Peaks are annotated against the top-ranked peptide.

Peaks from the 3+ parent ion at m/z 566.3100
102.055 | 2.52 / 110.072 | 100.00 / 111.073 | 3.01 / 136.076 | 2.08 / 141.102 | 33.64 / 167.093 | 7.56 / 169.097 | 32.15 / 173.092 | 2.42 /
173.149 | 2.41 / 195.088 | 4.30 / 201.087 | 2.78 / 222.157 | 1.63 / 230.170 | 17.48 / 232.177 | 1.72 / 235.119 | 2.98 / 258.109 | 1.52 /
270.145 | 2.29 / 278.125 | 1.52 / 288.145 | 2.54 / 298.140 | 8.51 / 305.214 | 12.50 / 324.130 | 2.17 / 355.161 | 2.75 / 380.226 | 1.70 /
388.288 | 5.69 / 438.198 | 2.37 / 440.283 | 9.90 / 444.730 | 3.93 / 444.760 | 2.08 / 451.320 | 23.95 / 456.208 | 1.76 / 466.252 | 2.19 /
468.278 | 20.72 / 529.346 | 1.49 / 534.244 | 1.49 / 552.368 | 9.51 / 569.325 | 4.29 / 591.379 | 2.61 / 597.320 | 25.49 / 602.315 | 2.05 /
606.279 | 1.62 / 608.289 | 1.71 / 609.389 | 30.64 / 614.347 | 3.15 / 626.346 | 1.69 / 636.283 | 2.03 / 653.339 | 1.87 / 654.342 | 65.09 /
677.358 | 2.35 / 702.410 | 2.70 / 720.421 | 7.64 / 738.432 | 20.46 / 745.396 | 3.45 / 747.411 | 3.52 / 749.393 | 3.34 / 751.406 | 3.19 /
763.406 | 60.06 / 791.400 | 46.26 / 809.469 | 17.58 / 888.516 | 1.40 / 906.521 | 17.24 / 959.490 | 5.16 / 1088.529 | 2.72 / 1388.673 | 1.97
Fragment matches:
* 102.055 = imm. E
* 110.072 = imm. H
* 136.076 = imm. Y
* 141.102 = int. PA-CO
* 167.093 = int. GH-CO
* 169.097 = int. PA
* 173.092 = int. AE-CO
* 195.088 = int. GH
* 201.087 = int. AE
* 235.119 = int. HP
* 258.109 = int. AEG
* 298.140 = int. PAE
* 305.214 = tag ion
* 324.130 = int. EGH
* 355.161 = int. PAEG
* 440.283 = a1+
* 444.730 = b5++
* 444.760 = y6-H2O++
* 451.320 = y1+
* 456.208 = int. PAEGT
* 468.278 = b1+
* 552.368 = y2+
* 569.325 = a2+
* 591.379 = y3-H2O+
* 597.320 = b2+
* 609.389 = y3+
* 626.346 = a3+
* 654.342 = b3+
* 720.421 = y4-H2O+
* 738.432 = y4+
* 763.406 = a4+
* 791.400 = b4+
* 809.469 = y5+
* 888.516 = y6-H2O+
* 906.521 = y6+
* 959.490 = b6+
* 1088.529 = b7+
Peptide candidates:
- (tmtpro)-YEGHPAEGTK(tmtpro) 99%
Mods: a TMTpro tag on the N-terminus and a TMTpro tag on K10
Elemental formula: C63[13C]14H119N15[15N]4O23
Share of listed intensity explained: 88%
Source protein: YLP motif-containing protein 1 (YLPM1, P49750)
Residues: 797-806
Species: Homo sapiens

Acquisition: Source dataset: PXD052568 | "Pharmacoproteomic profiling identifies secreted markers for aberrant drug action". The analysed material came from Homo sapiens. Recorded for this sample: strain: HepaRG. Protease for the digest: trypsin.